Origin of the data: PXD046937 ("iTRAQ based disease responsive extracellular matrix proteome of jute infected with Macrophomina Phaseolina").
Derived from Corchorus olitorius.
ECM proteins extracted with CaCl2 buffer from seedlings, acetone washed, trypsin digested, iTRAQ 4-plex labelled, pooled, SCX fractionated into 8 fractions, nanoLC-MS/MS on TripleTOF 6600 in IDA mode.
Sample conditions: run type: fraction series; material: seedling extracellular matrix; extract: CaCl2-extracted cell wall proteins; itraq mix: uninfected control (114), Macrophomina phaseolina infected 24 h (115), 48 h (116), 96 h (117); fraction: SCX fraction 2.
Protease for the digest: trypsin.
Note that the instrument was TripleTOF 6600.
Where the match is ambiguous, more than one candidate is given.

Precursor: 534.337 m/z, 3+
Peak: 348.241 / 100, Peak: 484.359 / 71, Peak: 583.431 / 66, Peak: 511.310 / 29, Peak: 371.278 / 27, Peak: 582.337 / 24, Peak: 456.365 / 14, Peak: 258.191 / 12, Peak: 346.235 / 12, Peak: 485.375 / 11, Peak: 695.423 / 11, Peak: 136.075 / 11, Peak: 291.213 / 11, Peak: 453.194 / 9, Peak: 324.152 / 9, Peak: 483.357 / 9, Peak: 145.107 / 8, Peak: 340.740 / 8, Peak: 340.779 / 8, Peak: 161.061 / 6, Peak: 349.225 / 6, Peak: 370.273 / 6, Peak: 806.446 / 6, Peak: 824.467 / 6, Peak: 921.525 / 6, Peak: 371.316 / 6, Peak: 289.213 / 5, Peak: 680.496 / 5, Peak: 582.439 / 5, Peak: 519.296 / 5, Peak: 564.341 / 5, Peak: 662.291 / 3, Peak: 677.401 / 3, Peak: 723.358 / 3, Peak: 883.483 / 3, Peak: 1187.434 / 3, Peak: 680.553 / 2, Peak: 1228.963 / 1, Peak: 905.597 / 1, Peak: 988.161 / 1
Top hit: (itraq4)-LLIVPPELAYGK(itraq4) (firm, 99%)
Theoretical neutral mass: 1599.9844 Da; From protein: peptidylprolyl isomerase (COLO4_22265, A0A1R3INB3); Organism: Corchorus olitorius; Precursor neutral mass: 1599.989 Da; Order taken from the database: none
Ions assigned: immonium Y 136.075 | b1 258.191 | y1 291.213 | y2 348.241 | b2 371.278 | a3 456.365 | b3 484.359 | y3 511.310 | y4 582.337 | b4 583.431 | b5 680.496 | y5 695.423 | y6-H2O 806.446 | y6 824.467 | y7 921.525